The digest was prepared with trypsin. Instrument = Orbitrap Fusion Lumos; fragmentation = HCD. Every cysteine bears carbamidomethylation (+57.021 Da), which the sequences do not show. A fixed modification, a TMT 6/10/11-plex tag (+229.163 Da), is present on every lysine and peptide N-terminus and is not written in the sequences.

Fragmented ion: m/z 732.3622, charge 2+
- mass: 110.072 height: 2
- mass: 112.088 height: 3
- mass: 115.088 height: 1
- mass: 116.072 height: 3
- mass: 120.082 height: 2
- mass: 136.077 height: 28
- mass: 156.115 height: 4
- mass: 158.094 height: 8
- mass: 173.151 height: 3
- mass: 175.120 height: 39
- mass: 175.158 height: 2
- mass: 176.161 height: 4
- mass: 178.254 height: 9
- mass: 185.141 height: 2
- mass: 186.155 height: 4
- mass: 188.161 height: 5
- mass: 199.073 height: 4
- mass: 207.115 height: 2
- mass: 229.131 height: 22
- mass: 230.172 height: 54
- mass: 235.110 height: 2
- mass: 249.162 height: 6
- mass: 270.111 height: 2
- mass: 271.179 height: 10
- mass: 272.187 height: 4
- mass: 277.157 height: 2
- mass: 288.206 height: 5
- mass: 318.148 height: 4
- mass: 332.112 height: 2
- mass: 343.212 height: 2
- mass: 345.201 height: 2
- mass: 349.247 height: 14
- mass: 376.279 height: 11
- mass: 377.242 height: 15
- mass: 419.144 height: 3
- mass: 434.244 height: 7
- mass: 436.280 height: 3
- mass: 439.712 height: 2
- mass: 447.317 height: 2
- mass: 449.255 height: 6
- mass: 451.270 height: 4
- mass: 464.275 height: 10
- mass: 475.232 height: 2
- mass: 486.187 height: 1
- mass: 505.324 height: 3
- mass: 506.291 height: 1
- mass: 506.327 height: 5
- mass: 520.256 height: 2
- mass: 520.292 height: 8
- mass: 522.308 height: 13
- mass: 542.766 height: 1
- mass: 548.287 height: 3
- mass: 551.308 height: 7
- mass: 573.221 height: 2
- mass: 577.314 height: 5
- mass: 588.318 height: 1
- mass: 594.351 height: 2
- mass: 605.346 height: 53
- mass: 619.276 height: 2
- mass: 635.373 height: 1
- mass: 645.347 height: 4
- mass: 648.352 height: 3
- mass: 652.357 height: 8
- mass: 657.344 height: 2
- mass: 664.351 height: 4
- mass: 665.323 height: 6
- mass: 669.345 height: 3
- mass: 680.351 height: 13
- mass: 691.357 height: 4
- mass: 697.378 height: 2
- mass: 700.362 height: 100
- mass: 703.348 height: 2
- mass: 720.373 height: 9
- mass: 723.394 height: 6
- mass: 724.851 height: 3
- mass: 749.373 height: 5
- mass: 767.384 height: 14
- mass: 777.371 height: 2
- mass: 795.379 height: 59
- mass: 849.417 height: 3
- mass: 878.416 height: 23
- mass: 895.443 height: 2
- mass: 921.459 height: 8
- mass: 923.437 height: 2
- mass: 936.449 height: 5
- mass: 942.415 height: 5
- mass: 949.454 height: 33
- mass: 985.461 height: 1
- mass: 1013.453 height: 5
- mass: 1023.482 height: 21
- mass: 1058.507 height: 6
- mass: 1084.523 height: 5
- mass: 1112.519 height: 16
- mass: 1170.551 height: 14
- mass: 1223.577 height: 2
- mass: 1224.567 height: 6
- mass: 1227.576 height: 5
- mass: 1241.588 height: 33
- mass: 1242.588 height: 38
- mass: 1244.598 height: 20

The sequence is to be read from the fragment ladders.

Precursor: m/z 732.3622; charge: 2+; neutral mass: 1462.710 Da.

y ladder, starting at 19.018 for water plus a proton, read from the C-terminus:
y1 175.120: +156.102 = R
y2 288.206: +113.086 = L/I
y3 451.270: +163.064 = Y
y4 522.308: +71.038 = A
y5 669.345: +147.037 = M(+15.99)
Delta (MH+ - last y): 794.37 = an unresolved gap

In the b series, reading runs from the N-terminus and begins at a proton (1.007):
b1 377.242: +376.235 = F with the terminal +229.16
b2 464.275: +87.033 = S
b3 551.308: +87.033 = S
b4 680.351: +129.043 = E
b5 795.379: +115.028 = D
b6 942.415: +147.036 = M(+15.99)
b7 1013.453: +71.038 = A
From the last b ion to the whole peptide (MH+, less water): 432.25 = an unresolved gap

The spectrum is assigned to FSSEDM[Oxidation]AYLR, calculated mass 1462.697 Da. The steps do not tell L from I, so the letters chosen there are not shown by the ladders.

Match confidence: 99%
Matched peaks:
- precursor-CH4SO^2, 700.362
- b5, 795.379
- cleaved tag, 230.172
- y5-CH4SO, 605.346
- y1, 175.120
- b7-CH4SO, 949.454
- imm Y, 136.077
- b6-CH4SO, 878.416
- y9-CH4SO, 1023.482
- b8-CH4SO, 1112.519
- b1, 377.242
- a1, 349.247
- a5, 767.384
- y4, 522.308
- b4, 680.351
- y2-NH3, 271.179
- b2, 464.275
- y6-CH4SO, 720.373
- a4, 652.357
- y1-NH3, 158.094
- b3, 551.308
- y3-NH3, 434.244
- b7, 1013.453
- y8-CH4SO, 936.449
- y2, 288.206
- b6, 942.415
- y3, 451.270
- SSED internal, 419.144
- imm R-NH3, 112.088
- a2, 436.280
- y7-CH4SO, 849.417
- y5, 669.345
- b5-H2O, 777.371
- SED internal, 332.112
- imm F, 120.082
- a7, 985.461